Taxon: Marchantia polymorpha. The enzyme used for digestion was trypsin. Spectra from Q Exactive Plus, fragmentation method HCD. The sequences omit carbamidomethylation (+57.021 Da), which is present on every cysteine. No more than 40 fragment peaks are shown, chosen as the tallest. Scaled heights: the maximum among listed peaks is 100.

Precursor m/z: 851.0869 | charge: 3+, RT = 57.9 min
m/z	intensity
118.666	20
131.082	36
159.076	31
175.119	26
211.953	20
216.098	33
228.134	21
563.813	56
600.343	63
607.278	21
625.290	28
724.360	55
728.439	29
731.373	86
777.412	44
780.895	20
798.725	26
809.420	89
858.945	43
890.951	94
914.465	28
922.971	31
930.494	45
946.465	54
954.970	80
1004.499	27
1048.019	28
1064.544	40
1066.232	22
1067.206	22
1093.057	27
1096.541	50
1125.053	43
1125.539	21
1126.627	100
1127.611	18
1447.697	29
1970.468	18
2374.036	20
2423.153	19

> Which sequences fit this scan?
SAGSGPSVQYGISSM[Oxidation]PVSDKPTQVR (confident)

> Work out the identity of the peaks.
y1	175.119
y5	600.343
y6	728.439
y8	930.494
y10	1126.627
y10(2+)	563.813
y13	1447.697
y13(2+)	724.360
y14(2+)	780.895
y15(2+)	809.420
y16(2+)	890.951
y17(2+)	954.970
y18(2+)	1004.499
y19(2+)	1048.019
y20(2+)	1096.541
y21(2+)	1125.053
b2	159.076
b3	216.098
y15-CH4SO(2+)	777.412
y16-CH4SO(2+)	858.945
y17-CH4SO(2+)	922.971
y17-NH3(2+)	946.465
y20-CH4SO(2+)	1064.544
y21-CH4SO(2+)	1093.057
b8-H2O	625.290
a2	131.082
internal VQ	228.134

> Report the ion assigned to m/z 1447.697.
m/z 1447.697 = y13; the last 13 residues (SSMPVSDKPTQVR), charge 1+.